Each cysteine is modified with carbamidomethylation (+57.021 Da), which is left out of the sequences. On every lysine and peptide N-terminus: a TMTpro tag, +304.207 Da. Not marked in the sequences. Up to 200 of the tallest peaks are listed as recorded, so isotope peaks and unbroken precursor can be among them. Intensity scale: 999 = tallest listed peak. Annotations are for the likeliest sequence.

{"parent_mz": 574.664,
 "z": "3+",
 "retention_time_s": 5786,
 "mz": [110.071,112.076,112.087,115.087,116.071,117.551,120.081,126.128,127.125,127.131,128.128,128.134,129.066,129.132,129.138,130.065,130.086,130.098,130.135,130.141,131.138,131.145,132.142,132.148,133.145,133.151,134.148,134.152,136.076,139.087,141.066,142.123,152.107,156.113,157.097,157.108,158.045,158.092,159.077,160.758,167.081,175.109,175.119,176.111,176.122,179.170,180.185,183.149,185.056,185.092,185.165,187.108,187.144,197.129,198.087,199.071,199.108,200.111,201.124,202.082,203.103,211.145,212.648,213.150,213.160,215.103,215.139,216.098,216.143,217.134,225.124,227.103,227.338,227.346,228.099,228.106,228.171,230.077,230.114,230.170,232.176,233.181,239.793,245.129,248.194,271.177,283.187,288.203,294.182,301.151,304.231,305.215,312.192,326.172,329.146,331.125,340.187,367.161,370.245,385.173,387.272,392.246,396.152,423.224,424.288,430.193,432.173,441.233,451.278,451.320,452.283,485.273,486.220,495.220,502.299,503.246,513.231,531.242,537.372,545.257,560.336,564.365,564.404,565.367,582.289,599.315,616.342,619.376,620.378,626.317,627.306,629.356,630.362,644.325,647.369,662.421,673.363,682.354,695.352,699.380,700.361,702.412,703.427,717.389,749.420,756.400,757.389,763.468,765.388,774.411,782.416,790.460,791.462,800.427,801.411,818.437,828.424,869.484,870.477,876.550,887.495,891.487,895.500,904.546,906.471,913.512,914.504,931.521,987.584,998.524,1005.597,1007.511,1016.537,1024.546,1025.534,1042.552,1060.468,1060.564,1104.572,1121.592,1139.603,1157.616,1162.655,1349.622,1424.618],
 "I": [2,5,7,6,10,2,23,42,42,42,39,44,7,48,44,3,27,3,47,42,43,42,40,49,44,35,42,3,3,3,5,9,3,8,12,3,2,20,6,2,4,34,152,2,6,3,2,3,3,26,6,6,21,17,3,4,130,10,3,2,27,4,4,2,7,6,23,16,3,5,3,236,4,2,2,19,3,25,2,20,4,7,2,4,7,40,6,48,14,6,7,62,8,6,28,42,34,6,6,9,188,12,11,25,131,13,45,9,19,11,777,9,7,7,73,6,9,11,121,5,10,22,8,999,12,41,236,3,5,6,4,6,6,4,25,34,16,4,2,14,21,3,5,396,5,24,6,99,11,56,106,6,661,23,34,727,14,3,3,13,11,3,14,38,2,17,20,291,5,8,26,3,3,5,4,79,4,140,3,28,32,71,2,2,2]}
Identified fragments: y1 175.119, y2 288.203, y3 387.272, y4 502.299, y5 616.342, y6 717.389, y7 818.437, y8 931.521, y9 1060.564, y10 1157.616, b1 452.283, b2 565.367, b3 662.421, b4 791.462, b5 904.546, b6 1005.597, y1-H2O 157.108, y1-NH3 158.092, y2-NH3 271.177, y3-NH3 370.245, y4-NH3 485.273, y5-NH3 599.315, y6-H2O 699.380, y6-NH3 700.361, y7-H2O 800.427, y7-NH3 801.411, y8-H2O 913.512, y9-H2O 1042.552, y10-H2O 1139.603, b6-H2O 987.584, a1 424.288, a2 537.372, a4 763.468, a5 876.550, int. TT-CO 175.109, int. IP-CO 183.149, int. TT-H2O 185.092, int. VL-CO 185.165, int. DV-CO 187.108, int. IT-CO 187.144, int. IT-H2O 197.129, int. TN-H2O 198.087, int. PE-CO 199.108, int. ND-CO 202.082, int. TT 203.103, int. IP 211.145, int. VL 213.160, int. DV 215.103, int. IT 215.139, int. TN 216.098, int. PE 227.103, int. ND 230.077, int. NDV 329.146, int. TND 331.125, int. IPE 340.187, int. TNDV 430.193, int. TTND 432.173, int. PEIT 441.233, imm(R-NH3) 112.087, imm(F) 120.081, whole tag 305.215, reporter ion 126.128, reporter ion 127.125, reporter ion 127.131, reporter ion 128.128, reporter ion 128.134, reporter ion 129.132, reporter ion 129.138, reporter ion 130.135, reporter ion 130.141, reporter ion 131.138, reporter ion 131.145, reporter ion 132.142, reporter ion 132.148, reporter ion 133.145, reporter ion 133.151, reporter ion 134.148, reporter ion 134.152, int. TT-CO isotope 176.111, y1 isotope 176.122, int. PE-CO isotope 200.111, int. IT isotope 216.143
Possible sequences:
1. FIPEITTNDVLR (high)
Mods: only the fixed ones
Calculated monoisotopic mass: 1720.9684 Da
Explained intensity: 89%
Backbone bonds with an ion: 11 of 11
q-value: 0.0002
Source protein: L-2-hydroxyglutarate dehydrogenase, mitochondrial (L2hgdh, D3ZVS2)
Protein's organism: Rattus norvegicus
Order taken from the database: none

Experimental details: Taxonomy: Rattus norvegicus. Sample details: material: hippocampus; time: young adult (8 weeks old at start); tmt mix: ethanol gavage and water gavage rats; fraction: 6. The peptides come from proteins digested with trypsin. Acquired on Q Exactive HF.